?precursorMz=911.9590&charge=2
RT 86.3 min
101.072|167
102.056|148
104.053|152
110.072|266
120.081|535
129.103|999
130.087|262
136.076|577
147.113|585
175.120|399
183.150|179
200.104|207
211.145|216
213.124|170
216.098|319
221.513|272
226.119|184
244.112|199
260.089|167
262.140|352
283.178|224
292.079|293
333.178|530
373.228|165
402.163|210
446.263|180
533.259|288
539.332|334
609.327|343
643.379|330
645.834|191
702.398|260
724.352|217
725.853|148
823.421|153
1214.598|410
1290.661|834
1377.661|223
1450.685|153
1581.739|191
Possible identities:
- KLMC[+57.0215]PQEIVDYIADK, probability 99%
Elemental formula: C80H131N19O25S2
Monoisotopic mass: 1821.9005 Da
Error: +1.6 ppm
Protein: Acyl carrier protein, mitochondrial (NDUFAB1, O14561)
Location: 137-151
Stretches of unproven order: K1-L2, P5-I8
Peak identities: 129.103: y(1)-H2O, 1290.661: y(11), 147.113: y(1), 136.076: imm Y, 333.178: y(3), 1214.598: b(10), 262.140: y(2), 609.327: y(5), 292.079: internal-MC[+57.0215], 533.259: b(4), 130.087: y(1)-NH3, 1377.661: b(11), 724.352: y(6), 645.834: y(11) 2+, 1581.739: y(13), 226.119: internal-PQ, 446.263: y(4), 101.072: imm Q, 373.228: b(3), 1450.685: y(12), 823.421: y(7), 104.053: imm M, 102.056: imm E, 725.853: y(12) 2+

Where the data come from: The sample material stems from Homo sapiens. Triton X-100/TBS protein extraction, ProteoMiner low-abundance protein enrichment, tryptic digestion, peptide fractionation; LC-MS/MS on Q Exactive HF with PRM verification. Recorded for this sample: material: bladder tissue; method: LC-MS/MS, Q Exactive HF. Fragmentation method: HCD.